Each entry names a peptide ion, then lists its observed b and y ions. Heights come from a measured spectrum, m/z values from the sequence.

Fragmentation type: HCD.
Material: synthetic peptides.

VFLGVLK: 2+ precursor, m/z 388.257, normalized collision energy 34
147.113, 85 y1
247.144, 17 b2
260.197, 100 y2
359.265, 63 y3
360.228, 1 b3
417.250, 2 b4
516.318, 1 b5

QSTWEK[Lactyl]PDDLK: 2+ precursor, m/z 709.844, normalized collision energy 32
147.113, 25 y1
216.098, 13 b2
260.197, 33 y2
294.155, 1 y5 2+
317.146, 11 b3
375.224, 13 y3
394.213, 2 y6 2+
490.251, 6 y4
551.774, 5 y8 2+
587.304, 100 y5
632.267, 10 b5
787.420, 27 y6
832.384, 1 b6
916.462, 20 y7
1044.463, 1 b8
1102.542, 16 y8
1203.589, 14 y9
1290.621, 2 y10

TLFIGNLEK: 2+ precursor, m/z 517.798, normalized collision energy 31
147.113, 14 y1
215.139, 79 b2
276.155, 8 y2
362.207, 8 b3
389.239, 10 y3
410.732, 2 y7 2+
503.282, 4 y4
560.304, 52 y5
673.388, 41 y6
820.456, 100 y7
888.483, 3 b8
933.540, 2 y8

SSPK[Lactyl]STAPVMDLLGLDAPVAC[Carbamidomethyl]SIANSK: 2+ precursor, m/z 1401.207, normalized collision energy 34
234.145, 66 y2
419.225, 100 y4
532.309, 86 y5